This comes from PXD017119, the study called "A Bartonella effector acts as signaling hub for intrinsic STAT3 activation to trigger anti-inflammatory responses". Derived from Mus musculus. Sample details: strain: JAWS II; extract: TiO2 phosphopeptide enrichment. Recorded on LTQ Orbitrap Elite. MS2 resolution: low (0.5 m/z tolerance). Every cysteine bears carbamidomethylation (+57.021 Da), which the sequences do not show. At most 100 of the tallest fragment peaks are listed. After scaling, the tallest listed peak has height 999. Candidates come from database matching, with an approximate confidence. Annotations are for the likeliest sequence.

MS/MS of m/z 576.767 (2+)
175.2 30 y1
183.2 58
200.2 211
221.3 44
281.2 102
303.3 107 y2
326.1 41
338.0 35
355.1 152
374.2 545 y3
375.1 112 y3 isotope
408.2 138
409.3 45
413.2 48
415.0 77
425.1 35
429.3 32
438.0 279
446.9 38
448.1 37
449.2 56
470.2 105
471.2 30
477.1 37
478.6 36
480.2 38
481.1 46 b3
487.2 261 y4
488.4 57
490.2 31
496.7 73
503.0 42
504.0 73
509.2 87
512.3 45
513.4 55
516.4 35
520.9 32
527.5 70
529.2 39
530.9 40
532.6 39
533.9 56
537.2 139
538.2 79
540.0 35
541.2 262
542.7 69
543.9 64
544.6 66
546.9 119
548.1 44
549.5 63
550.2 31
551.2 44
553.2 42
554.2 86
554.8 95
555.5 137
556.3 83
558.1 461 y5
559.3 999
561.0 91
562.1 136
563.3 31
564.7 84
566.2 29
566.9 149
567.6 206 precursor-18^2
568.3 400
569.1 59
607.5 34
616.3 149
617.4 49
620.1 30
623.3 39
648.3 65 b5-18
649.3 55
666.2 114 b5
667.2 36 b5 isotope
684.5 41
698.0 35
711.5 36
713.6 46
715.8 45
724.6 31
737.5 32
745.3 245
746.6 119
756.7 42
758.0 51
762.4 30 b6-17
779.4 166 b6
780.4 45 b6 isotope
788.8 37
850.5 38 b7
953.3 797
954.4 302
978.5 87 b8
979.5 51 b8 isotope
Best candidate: M[+15.9949]M[+15.9949]WNALAQR (0.90); M[+15.9949]MW[+15.9949]NALAQR (0.05)
Matched intensity: 23%
Precursor neutral mass: 1151.519 Da
Order taken from the database: M1-W3